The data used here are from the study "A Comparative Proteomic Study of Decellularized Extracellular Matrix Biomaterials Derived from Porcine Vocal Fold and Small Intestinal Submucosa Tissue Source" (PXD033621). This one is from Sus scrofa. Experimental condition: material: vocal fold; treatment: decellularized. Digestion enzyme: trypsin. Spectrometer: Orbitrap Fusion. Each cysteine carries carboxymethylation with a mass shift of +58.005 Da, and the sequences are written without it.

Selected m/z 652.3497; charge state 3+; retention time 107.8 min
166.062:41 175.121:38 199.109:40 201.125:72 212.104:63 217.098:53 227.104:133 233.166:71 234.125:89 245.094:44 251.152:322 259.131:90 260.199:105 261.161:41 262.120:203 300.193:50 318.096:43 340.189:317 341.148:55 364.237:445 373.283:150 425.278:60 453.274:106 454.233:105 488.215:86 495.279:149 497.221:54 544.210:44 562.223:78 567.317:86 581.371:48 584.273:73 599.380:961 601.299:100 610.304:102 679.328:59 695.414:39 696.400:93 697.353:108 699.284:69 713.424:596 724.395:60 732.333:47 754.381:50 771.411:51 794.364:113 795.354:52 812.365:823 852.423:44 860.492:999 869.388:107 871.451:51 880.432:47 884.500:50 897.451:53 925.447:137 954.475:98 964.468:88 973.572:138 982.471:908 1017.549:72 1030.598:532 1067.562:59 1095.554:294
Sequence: IHLMN[Deamidated]SDIGLFNPELLK
Confidence: secure
Error: +2.0 ppm; Share of listed intensity explained: 84%; Backbone bonds with an ion: 12 of 16; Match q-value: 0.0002; Organism: Sus scrofa
Fragment ions:
166.062 41 ?
175.121 38 ?
199.109 40 internal PE-CO
201.125 72 ?
212.104 63 internal NP
217.098 53 ?
227.104 133 internal PE
233.166 71 internal LF-CO
234.125 89 internal FN-CO
245.094 44 ?
251.152 322 b2
259.131 90 ?
260.199 105 y2
261.161 41 internal LF
262.120 203 internal FN
300.193 50 y5^2
318.096 43 internal N[Deamidated]SD
340.189 317 internal PEL
341.148 55 internal NPE
364.237 445 b3
373.283 150 y3
425.278 60 ?
453.274 106 internal PELL
454.233 105 internal NPEL
488.215 86 internal FNPE
495.279 149 b4
497.221 54 internal HLMN[Deamidated]
544.210 44 ?
562.223 78 ?
567.317 86 ?
581.371 48 y5-H2O
584.273 73 ?
599.380 961 y5
601.299 100 ?
610.304 102 b5
679.328 59 b6-H2O
695.414 39 y6-H2O
696.400 93 y6-NH3
697.353 108 ?
699.284 69 ?
713.424 596 y6
724.395 60 ?
732.333 47 ?
754.381 50 ?
771.411 51 ?
794.364 113 ?
795.354 52 ?
812.365 823 b7
852.423 44 ?
860.492 999 y7
869.388 107 ?
871.451 51 ?
880.432 47 ?
884.500 50 ?
897.451 53 a8
925.447 137 b8
954.475 98 a9
964.468 88 b9-H2O
973.572 138 y8
982.471 908 b9
1017.549 72 ?
1030.598 532 y9
1067.562 59 a10
1095.554 294 b10